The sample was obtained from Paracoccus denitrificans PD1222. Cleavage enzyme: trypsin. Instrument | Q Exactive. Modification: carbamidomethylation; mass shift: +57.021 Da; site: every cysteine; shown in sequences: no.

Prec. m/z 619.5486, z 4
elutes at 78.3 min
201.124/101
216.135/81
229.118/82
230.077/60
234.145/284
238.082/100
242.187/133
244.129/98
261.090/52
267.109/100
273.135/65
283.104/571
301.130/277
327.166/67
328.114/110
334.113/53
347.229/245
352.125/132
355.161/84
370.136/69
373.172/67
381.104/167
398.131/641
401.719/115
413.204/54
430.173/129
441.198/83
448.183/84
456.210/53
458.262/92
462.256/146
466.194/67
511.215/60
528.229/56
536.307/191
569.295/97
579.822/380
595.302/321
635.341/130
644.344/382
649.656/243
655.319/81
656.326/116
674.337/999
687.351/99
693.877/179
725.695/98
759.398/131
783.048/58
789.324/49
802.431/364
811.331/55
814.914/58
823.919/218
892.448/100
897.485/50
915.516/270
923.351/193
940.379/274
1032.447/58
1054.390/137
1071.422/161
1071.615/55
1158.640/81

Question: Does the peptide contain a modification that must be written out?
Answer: None.

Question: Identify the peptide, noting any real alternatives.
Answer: EGNDLYHEMVESGVIKPDDLSK
Probability correct: 99%
Alternatives: n/a

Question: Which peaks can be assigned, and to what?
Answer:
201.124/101 LS internal
216.135/81 y2-18
229.118/82 DL internal
230.077/60 ND internal
234.145/284 y2
238.082/100 n/a
242.187/133 IK internal
244.129/98 SGV internal
261.090/52 EM internal
267.109/100 HE internal
273.135/65 YH-28 internal
283.104/571 b3-18
301.130/277 YH internal
327.166/67 n/a
328.114/110 PDD internal
334.113/53 n/a
347.229/245 y3
352.125/132 n/a
355.161/84 n/a
370.136/69 n/a
373.172/67 VESG internal
381.104/167 n/a
398.131/641 b4-18
401.719/115 y7(2+)
413.204/54 n/a
430.173/129 YHE internal
441.198/83 PDDL internal
448.183/84 n/a
456.210/53 KPDD internal
458.262/92 y8(2+)
462.256/146 y4
466.194/67 n/a
511.215/60 b5-18
528.229/56 PDDLS internal
536.307/191 y10(2+)
569.295/97 n/a
579.822/380 y11(2+)
595.302/321 y16(3+)
635.341/130 y12-18(2+)
644.344/382 y12(2+)
649.656/243 y17(3+)
655.319/81 n/a
656.326/116 y6-18
674.337/999 y6
687.351/99 y18(3+)
693.877/179 y13(2+)
725.695/98 y19(3+)
759.398/131 y14(2+)
783.048/58 n/a
789.324/49 n/a
802.431/364 y7
811.331/55 b7-18
814.914/58 y15-18(2+)
823.919/218 y15(2+)
892.448/100 y16(2+)
897.485/50 n/a
915.516/270 y8
923.351/193 n/a
940.379/274 b8-18
1032.447/58 n/a
1054.390/137 n/a
1071.422/161 b9-18
1071.615/55 y10
1158.640/81 y11

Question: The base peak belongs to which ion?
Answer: m/z: 674.337 | Ion: y6 | Description: the last 6 residues (PDDLSK), charge 1+

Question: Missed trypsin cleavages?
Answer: The peptide contains none.

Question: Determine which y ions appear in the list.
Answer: y2, y3, y4, y6, y7, y8, y10, y11, y12, y13, y14, y15, y16, y17, y18 and y19.